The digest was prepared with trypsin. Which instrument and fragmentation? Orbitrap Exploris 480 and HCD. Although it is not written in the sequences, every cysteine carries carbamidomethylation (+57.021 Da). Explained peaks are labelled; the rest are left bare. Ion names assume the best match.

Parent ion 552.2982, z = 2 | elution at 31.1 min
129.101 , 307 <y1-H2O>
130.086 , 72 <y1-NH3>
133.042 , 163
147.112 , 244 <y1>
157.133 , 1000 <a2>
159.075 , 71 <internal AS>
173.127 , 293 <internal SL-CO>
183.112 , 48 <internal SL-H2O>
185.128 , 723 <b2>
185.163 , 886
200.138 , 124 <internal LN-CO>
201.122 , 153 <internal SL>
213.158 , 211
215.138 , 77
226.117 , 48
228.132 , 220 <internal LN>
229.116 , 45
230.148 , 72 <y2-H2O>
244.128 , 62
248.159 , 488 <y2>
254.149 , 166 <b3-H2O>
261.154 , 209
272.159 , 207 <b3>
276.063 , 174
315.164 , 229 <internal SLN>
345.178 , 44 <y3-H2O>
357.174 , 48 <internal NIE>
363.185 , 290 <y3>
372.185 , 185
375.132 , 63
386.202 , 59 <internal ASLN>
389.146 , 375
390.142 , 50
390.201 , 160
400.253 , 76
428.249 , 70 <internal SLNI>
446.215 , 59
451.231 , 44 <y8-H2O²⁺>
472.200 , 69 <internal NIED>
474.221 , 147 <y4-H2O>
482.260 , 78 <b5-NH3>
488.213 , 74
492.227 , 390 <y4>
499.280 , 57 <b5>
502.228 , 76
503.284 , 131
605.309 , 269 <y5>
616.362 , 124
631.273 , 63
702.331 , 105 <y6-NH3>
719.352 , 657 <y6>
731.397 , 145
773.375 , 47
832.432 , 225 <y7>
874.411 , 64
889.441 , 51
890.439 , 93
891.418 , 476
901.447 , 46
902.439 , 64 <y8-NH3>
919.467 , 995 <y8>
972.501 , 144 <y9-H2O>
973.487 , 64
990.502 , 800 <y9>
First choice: IASLNIEDTK 0.99
Mods: none
Elemental formula: C47H82N12O18
Precursor mass error: -4.7 ppm
Matched intensity: 68%
Bond coverage: 9 of 9
Measured neutral mass: 1102.582 Da